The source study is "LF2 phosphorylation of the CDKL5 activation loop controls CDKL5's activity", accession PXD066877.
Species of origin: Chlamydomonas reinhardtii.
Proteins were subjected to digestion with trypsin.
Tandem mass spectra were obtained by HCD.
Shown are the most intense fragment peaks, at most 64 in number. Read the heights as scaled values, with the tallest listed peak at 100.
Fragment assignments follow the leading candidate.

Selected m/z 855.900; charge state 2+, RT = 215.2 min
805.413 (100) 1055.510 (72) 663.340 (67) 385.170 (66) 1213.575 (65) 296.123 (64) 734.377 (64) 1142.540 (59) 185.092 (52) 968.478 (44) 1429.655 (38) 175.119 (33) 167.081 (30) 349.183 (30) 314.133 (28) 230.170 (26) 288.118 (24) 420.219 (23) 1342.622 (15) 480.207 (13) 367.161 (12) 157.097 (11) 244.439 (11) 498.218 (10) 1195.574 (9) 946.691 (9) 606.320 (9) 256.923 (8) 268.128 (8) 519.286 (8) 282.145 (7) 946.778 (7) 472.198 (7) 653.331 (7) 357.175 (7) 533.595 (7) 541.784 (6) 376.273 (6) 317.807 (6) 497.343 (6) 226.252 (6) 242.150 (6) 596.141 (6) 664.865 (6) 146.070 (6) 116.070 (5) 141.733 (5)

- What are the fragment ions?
  y1+ (175.119) | y3+ (349.183) | y4+ (420.219) | y5+ (519.286) | y6+ (606.320) | y7+ (663.340) | y8+ (734.377) | y9+ (805.413) | y10+ (968.478) | y11+ (1055.510) | y12+ (1142.540) | y13+ (1213.575) | y14+ (1342.622) | y15+ (1429.655) | b2+ (185.092) | b3+ (282.145) | b5+ (498.218) | y13-H2O+ (1195.574) | b2-H2O+ (167.081) | b5-H2O+ (480.207) | a2+ (157.097) | int. SEA (288.118) | int. PSE-H2O (296.123) | int. PSE (314.133) | int. APSE (385.170)

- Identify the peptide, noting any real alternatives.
  * [Acetyl]-AAPSEASSYAAGSVASSR (prob. 0.99)